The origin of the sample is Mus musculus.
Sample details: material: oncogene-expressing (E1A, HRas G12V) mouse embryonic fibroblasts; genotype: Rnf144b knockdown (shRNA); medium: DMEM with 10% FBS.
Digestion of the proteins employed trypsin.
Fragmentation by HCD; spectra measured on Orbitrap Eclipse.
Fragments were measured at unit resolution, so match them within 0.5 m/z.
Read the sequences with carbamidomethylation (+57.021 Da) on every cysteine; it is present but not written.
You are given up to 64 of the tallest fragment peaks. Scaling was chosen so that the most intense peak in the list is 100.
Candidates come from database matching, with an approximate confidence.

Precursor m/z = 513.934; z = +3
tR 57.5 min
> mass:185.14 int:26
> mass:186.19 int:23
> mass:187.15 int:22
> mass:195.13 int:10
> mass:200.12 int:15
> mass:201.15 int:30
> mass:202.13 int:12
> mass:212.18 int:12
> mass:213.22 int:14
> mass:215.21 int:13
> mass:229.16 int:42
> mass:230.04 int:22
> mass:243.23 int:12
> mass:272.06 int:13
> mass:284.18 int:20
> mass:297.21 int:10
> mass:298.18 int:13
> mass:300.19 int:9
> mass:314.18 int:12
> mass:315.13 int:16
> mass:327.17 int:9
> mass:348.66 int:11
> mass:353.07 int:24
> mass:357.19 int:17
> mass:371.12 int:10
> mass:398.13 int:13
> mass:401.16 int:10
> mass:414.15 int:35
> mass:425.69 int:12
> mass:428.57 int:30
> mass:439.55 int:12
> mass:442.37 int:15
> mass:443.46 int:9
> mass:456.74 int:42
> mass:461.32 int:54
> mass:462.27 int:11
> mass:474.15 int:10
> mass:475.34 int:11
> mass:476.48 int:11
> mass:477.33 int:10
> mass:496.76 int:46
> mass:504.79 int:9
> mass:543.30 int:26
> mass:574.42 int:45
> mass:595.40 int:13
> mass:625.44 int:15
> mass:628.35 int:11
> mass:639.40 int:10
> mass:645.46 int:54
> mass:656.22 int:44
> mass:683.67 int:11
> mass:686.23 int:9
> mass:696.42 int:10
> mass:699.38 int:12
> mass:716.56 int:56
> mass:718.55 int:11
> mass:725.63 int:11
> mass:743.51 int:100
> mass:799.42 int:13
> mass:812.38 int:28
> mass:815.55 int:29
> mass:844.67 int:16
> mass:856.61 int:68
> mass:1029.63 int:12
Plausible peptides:
#1 DNPALNAQAALSQAR | secure
Molecular formula: C63H106N22O23; Share of listed intensity explained: 30%; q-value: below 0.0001; Neutral mass: 1538.780 Da
Peak labels:
  212.18 b2-H2O
  229.16 y2-NH3
  327.17 b3
  348.66 b7^2
  461.32 y4
  462.27 y4 M+1
  574.42 y5
  625.44 b6
  645.46 y6
  656.22 y13^2
  683.67 b14^2
  696.42 b7
  716.56 y7
  844.67 y8
  1029.63 y10